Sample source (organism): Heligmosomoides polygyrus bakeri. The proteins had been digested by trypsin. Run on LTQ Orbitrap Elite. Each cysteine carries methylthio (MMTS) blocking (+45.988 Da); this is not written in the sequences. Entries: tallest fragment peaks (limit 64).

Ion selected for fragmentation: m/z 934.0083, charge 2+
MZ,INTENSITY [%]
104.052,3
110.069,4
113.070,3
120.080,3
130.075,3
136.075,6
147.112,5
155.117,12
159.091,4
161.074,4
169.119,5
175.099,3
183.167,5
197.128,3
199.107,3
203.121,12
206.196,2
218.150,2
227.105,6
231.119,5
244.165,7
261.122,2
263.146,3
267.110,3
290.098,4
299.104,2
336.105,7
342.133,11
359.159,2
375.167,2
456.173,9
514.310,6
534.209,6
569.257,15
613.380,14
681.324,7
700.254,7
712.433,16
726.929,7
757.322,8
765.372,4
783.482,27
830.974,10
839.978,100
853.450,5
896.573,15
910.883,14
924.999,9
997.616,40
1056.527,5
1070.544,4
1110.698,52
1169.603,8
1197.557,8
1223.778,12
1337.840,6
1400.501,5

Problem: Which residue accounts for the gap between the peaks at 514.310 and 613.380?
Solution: The residue mass of valine (V) is 99.068, which matches the gap of 99.070.

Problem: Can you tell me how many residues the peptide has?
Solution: The peptide has 17 residues.

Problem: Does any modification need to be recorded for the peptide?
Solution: No, there is none to report.

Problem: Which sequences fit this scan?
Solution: GMPEDNILTLAVVNRPK - 99%

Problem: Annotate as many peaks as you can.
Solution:
147.112,y1 +K
244.165,y2 +P
514.310,y4 +NR
613.380,y5 +V
783.482,y7 +AV
896.573,y8 +L
997.616,y9 +T
1110.698,y10 +L
1223.778,y11 +I
1337.840,y12 +N
726.929,y13 2+ +D
839.978,y15 2+ +PE
757.322,b7
830.974,y15-H2O 2+
161.074,a2
924.999,precursor-H2O 2+
456.173,PEDN internal
569.257,PEDNI internal
104.052,immonium M